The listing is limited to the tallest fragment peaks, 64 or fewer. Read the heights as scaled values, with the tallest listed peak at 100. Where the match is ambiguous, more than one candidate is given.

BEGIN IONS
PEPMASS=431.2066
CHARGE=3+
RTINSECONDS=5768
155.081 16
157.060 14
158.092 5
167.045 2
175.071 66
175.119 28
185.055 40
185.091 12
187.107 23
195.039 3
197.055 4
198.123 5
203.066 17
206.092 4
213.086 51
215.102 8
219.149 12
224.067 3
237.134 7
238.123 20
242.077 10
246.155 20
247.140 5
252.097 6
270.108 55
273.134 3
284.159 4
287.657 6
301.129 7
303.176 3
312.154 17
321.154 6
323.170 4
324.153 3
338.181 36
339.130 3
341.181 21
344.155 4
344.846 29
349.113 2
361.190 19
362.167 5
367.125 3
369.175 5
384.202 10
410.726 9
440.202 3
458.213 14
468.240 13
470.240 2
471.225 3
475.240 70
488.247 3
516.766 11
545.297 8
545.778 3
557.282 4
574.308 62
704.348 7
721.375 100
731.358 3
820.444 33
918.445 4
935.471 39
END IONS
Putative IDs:
1. DSGPDVFVHYR	99%
Explained intensity: 86%; Backbone bonds with an ion: 9 of 10; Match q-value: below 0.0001; Protein: Probable cold-shock protein (PA1159, Q9I4H8); Protein's organism: Pseudomonas aeruginosa; Measured neutral mass: 1290.598 Da
Peak assignments: 155.081 int. GP, 158.092 y1-NH3+, 175.071 a2+, 175.119 y1+, 185.055 b2-H2O+, 185.091 int. PD-CO, 187.107 int. DV-CO, 203.066 b2+, 213.086 int. PD, 215.102 int. DV, 237.134 int. VH, 238.123 y3++, 242.077 b3-H2O+, 270.108 int. GPD, 273.134 int. HY-CO, 287.657 y4++, 301.129 int. HY, 312.154 int. PDV, 321.154 y2-NH3+, 338.181 y2+, 339.130 b4-H2O+, 344.846 y8+++, 361.190 y5++, 362.167 int. DVF, 369.175 int. GPDV, 384.202 int. FVH, 410.726 y6++, 458.213 y3-NH3+, 468.240 y7++, 475.240 y3+, 516.766 y8++, 557.282 y4-NH3+, 574.308 y4+, 704.348 y5-NH3+, 721.375 y5+, 820.444 y6+, 918.445 y7-NH3+, 935.471 y7+

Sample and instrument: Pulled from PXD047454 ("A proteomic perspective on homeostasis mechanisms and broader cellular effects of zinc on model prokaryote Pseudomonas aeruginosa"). Origin (species): Pseudomonas aeruginosa PAO1. Sample details: material: cells; medium: M9 minimal medium; time: 16 h (mid-log phase). Proteins were subjected to digestion with trypsin. Which instrument? Q Exactive.